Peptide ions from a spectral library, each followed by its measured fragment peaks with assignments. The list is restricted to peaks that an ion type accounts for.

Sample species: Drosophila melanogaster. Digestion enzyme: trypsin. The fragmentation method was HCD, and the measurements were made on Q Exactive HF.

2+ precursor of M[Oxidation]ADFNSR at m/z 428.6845
120.081, 285 (imm. F)
155.082, 154 (b2-CH4SO)
175.120, 253 (y1)
191.085, 1000 (a2)
219.080, 412 (b2)
262.151, 353 (y2)
270.110, 156 (b3-CH4SO)
334.107, 129 (b3)
376.195, 473 (y3)
396.685, 680 (precursor-CH4SO^2)
420.176, 156 (precursor-NH3^2)
523.264, 849 (y4)
638.291, 933 (y5)
709.324, 265 (y6)
Assignment confidence: 99%

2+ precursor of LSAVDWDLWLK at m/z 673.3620
129.103, 163 (y1-H2O)
147.113, 267 (y1)
159.092, 155 (imm. W)
173.129, 432 (a2)
183.113, 598 (b2-H2O)
201.124, 374 (b2)
254.150, 808 (b3-H2O)
260.197, 180 (y2)
272.161, 156 (b3)
415.197, 195 (internal WDL)
417.140, 319 (internal DWD)
446.276, 406 (y3)
530.226, 235 (internal DWDL)
559.363, 329 (y4)
860.470, 555 (y6)
975.498, 1000 (y7)
1074.569, 543 (y8)
1145.607, 408 (y9)
1232.629, 465 (y10)
Assignment confidence: 99%

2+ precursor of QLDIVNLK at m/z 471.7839
72.082, 166 (imm. V)
84.045, 138 (imm. Q-NH3)
84.081, 137 (imm. K-NH3)
86.097, 1000 (imm. L/I)
87.056, 41 (imm. N)
88.040, 70 (imm. D)
101.072, 112 (a1)
129.103, 205 (y1-H2O)
130.087, 167 (y1-NH3)
147.113, 332 (y1)
200.140, 86 (internal NL-CO)
201.124, 248 (internal LD-CO)
214.120, 107 (internal VN)
214.155, 258 (a2)
224.140, 97 (b2-H2O)
225.124, 164 (b2-NH3)
228.134, 68 (internal NL)
229.119, 98 (internal LD)
242.151, 30 (b2)
242.187, 38 (y2-H2O)
260.197, 218 (y2)
327.206, 89 (internal IVN)
328.188, 48 (internal DIV)
339.167, 112 (b3-H2O)
340.150, 105 (b3-NH3)
357.215, 82 (y3-NH3)
374.240, 282 (y3)
442.232, 87 (internal DIVN)
452.252, 126 (b4-H2O)
453.240, 37 (b4-NH3)
462.780, 502 (precursor-H2O^2)
551.323, 94 (b5-H2O)
586.395, 194 (y5)
665.364, 237 (b6-H2O)
683.411, 37 (y6-H2O)
701.423, 460 (y6)
778.452, 27 (b7-H2O)
814.509, 26 (y7)
Assignment confidence: 90%